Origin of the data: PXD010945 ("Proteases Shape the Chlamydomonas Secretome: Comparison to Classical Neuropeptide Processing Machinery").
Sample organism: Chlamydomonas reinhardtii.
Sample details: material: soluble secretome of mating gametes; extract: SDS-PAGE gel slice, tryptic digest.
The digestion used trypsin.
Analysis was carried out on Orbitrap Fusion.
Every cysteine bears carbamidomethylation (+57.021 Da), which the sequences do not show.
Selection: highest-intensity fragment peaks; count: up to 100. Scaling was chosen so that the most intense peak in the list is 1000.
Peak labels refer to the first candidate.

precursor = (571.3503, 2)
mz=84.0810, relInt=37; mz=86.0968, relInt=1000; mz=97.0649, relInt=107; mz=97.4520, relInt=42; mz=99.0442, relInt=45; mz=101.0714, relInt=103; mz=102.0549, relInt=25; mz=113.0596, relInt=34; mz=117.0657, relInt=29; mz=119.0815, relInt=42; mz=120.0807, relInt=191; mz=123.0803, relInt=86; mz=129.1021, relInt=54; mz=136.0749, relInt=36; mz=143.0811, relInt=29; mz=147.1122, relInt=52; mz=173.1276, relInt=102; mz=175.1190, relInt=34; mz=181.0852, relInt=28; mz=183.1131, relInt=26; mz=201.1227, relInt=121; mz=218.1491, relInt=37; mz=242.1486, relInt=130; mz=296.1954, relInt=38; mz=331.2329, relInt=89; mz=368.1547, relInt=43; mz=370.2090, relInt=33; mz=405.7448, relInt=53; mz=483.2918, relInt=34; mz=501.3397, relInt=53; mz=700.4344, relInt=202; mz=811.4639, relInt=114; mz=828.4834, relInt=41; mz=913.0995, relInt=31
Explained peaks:
147.1122  y1
218.1491  y2
331.2329  y3
501.3397  y5
700.4344  y8
828.4834  y9
201.1227  b2
811.4639  b9
129.1021  y1-H2O
183.1131  b2-H2O
296.1954  b3-H2O
173.1276  a2
143.0811  internal AA
242.1486  internal IQ
370.2090  internal IQGA
84.0810  imm(K-NH3)
86.0968  imm(L/I)
101.0714  imm(Q)
Peptide matches:
1) ISIQGAAGIIAK: high, 99%
Monoisotopic mass: 1140.6867 Da; Precursor mass error: -0.5 ppm; Species: Chlamydomonas reinhardtii; Precursor neutral mass: 1140.686 Da; Order not fixed by the main ion series: I1-S2, G5-A7, G8-I9